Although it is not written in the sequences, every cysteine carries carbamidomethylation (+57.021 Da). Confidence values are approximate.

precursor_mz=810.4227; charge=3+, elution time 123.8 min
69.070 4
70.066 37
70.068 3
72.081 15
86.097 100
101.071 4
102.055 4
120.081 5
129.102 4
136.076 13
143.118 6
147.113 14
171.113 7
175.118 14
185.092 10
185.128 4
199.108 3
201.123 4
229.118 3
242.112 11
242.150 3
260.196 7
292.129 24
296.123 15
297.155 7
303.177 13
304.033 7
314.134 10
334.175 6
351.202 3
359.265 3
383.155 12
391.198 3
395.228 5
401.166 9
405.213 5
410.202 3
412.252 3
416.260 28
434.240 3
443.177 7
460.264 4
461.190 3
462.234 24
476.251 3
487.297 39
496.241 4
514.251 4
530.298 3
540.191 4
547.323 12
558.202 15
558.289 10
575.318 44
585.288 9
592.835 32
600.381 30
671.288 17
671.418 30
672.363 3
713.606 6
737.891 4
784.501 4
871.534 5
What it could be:
* AVYQIPTEDDIPSESLALALQR, secure
Monoisotopic mass: 2428.2486 Da | Precursor mass error: -0.9 ppm | Matched intensity: 84% | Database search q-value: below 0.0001 | Residues whose order the peaks leave open: A1-V2, T7-I11, P12-E14
Fragment matches:
* 70.066 = imm. P
* 72.081 = imm. V
* 86.097 = imm. L/I
* 101.071 = imm. Q
* 102.055 = imm. E
* 136.076 = imm. Y
* 143.118 = a2
* 171.113 = b2
* 175.118 = y1
* 185.092 = PS internal
* 185.128 = LA internal
* 199.108 = PT internal
* 201.123 = SL internal
* 229.118 = DI internal
* 242.150 = QI internal
* 292.129 = YQ internal
* 296.123 = PSE-H2O internal
* 303.177 = y2
* 314.134 = PSE internal
* 334.175 = b3
* 391.198 = VYQ internal
* 401.166 = PSES internal
* 405.213 = YQI internal
* 416.260 = y3
* 434.240 = a4
* 443.177 = PTED internal
* 462.234 = b4
* 487.297 = y4
* 514.251 = PSESL internal
* 547.323 = a5
* 558.202 = PTEDD internal
* 558.289 = b5-NH3
* 575.318 = b5
* 585.288 = PSESLA internal
* 592.835 = y11(2+)
* 600.381 = y5
* 671.288 = PTEDDI internal
* 671.418 = y6
* 672.363 = b6
* 784.501 = y7
* 871.534 = y8

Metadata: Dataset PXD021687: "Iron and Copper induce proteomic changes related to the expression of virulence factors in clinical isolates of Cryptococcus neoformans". Source species: Cryptococcus neoformans VNI. Recorded for this sample: strain: clinical isolate 2807 (VNI); material: cytoplasmic protein extract of yeast cells; medium: minimal medium. The protease used was trypsin. Acquired on Q Exactive HF.